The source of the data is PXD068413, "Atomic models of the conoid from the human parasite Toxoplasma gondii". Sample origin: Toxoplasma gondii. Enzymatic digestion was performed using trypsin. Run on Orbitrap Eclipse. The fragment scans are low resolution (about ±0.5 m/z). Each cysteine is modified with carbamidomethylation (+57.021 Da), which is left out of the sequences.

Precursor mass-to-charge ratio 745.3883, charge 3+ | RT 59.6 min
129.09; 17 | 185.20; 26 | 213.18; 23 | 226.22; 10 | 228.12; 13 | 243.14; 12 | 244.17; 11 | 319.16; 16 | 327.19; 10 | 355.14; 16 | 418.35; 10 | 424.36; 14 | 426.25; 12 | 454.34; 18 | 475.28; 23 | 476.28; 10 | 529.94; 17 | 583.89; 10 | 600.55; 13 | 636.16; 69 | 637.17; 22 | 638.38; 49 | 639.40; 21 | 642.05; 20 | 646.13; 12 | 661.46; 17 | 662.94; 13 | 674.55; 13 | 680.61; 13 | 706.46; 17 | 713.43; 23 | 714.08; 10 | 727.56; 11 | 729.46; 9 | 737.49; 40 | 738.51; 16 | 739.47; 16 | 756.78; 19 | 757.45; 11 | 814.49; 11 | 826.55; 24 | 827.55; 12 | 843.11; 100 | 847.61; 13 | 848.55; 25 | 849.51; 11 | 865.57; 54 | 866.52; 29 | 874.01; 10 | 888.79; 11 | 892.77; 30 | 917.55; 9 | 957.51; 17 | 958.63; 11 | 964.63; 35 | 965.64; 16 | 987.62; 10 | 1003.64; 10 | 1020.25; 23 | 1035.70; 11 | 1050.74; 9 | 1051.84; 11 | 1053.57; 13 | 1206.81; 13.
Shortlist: {"IVIKENEMAGNAVQVYGVGDK": 0.99}
PTMs: none | Explained intensity: 48% | Backbone bonds with an ion: 12 of 20 | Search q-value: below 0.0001 | From protein: ATP synthase subunit gamma, mitochondrial (TGME49_231910, A0A125YUH1) | Protein positions: 130-150 | Protein's organism: Toxoplasma gondii | Neutral mass: 2233.143 Da
Ions assigned: y3 = 319.16 | y4 = 418.35 | y5 = 475.28 | y6 = 638.38 | y7 = 737.49 | y8 = 865.57 | y9 = 964.63 | y12 = 1206.81 | b2 = 213.18 | b4 = 454.34 | b8 = 957.51 | b11++ = 600.55 | b12++ = 636.16 | y1-H2O = 129.09 | y8-NH3 = 848.55 | a2 = 185.20 | b7 or y16++ = 826.55 | y10 or b20-H2O++ = 1035.70 | precursor-H2O+++ = 739.47 | y5 13C = 476.28 | y7 13C = 738.51 | y8-NH3 13C = 849.51 | y8 13C = 866.52 | y9 13C = 965.64